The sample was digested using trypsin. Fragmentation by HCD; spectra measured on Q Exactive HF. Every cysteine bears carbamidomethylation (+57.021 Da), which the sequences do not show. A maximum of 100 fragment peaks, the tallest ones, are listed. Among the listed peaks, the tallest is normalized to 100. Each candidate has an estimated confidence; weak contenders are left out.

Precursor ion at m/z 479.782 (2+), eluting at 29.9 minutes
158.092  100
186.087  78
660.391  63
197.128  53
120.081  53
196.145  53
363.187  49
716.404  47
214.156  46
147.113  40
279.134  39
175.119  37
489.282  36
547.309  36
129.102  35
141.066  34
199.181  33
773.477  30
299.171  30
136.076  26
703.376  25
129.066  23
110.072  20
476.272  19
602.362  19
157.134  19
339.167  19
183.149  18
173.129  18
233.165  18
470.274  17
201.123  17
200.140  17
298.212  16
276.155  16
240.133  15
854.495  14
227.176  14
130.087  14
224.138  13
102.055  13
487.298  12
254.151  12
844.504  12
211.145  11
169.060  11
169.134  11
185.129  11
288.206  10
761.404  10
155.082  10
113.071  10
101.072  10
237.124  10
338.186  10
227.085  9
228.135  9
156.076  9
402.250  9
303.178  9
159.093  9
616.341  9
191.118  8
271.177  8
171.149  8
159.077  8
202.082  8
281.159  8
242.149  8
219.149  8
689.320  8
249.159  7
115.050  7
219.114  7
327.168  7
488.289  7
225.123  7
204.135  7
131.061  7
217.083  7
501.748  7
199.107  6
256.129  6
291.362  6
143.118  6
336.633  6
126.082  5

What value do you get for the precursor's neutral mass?
It comes to 957.549 Da, via (m/z − 1.00728) × 2.

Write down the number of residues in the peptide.
A total of 9 residues.

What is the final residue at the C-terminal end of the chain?
K, that is, lysine.

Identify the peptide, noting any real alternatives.
NAILAISEK
Confidence: 99%

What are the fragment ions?
102.055 = imm(E), 129.102 = y1-H2O, 130.087 = y1-NH3, 147.113 = y1, 158.092 = a2, 169.060 = b2-NH3, 186.087 = b2, 271.177 = a3, 276.155 = y2, 281.159 = b3-H2O, 298.212 = int AIL, 299.171 = b3, 363.187 = y3, 476.272 = y4, 547.309 = y5, 660.391 = y6, 773.477 = y7

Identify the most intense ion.
m/z 158.092 corresponds to a2, i.e. the first 2 residues (NA), charge 1+, minus CO.

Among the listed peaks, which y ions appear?
y1, y2, y3, y4, y5, y6 and y7.

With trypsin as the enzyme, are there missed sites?
It has none.